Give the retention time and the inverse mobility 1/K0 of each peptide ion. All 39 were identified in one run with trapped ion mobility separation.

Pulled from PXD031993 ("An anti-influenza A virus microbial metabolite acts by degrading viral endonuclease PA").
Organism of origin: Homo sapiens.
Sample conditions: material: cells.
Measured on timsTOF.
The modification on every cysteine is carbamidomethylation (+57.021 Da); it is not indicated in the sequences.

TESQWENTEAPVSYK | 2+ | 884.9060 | 34.5 min | 1.103
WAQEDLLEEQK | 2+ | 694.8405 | 41.3 min | 0.994
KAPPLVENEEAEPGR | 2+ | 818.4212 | 19.1 min | 1.042
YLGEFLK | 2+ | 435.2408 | 44.8 min | 0.787
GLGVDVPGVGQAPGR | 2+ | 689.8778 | 47.3 min | 0.971
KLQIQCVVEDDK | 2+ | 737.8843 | 30.9 min | 1.018
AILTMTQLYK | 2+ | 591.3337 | 55.3 min | 0.930
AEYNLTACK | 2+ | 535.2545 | 19.1 min | 0.864
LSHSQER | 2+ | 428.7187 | 2.1 min | 0.797
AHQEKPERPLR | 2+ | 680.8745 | 6.5 min | 0.976
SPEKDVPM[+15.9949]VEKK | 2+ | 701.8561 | 14.7 min | 1.011
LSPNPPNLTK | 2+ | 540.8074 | 25.7 min | 0.855
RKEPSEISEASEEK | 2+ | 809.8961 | 7.7 min | 1.037
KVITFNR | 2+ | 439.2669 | 14.3 min | 0.807
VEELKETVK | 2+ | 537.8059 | 11.0 min | 0.880
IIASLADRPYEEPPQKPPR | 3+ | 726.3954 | 31.8 min | 0.965
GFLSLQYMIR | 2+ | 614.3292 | 75.6 min | 0.941
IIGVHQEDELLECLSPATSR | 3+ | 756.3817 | 62.0 min | 0.911
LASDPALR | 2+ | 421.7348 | 19.1 min | 0.802
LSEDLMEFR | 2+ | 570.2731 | 51.4 min | 0.901
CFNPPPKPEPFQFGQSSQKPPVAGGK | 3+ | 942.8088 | 42.6 min | 1.034
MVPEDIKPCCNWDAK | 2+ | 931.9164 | 38.1 min | 1.144
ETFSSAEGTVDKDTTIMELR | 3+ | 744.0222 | 51.2 min | 0.940
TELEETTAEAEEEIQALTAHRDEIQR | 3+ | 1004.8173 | 73.1 min | 1.157
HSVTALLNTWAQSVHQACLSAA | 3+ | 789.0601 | 75.3 min | 0.953
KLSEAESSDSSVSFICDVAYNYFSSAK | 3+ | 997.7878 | 81.7 min | 1.052
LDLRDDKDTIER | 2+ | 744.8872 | 20.4 min | 1.023
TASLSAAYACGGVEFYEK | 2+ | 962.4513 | 53.1 min | 1.149
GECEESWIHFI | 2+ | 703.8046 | 76.3 min | 0.983
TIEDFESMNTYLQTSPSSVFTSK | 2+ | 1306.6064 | 77.0 min | 1.326
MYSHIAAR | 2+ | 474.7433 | 9.2 min | 0.851
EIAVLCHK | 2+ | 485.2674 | 19.1 min | 0.842
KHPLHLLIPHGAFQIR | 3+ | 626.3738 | 40.5 min | 0.910
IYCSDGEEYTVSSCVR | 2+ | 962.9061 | 32.4 min | 1.107
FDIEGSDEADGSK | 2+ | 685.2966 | 25.4 min | 0.947
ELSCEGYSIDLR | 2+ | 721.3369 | 46.9 min | 1.008
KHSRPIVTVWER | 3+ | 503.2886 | 19.8 min | 0.836
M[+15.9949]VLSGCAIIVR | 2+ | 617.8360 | 43.5 min | 0.937
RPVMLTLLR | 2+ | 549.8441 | 48.4 min | 0.907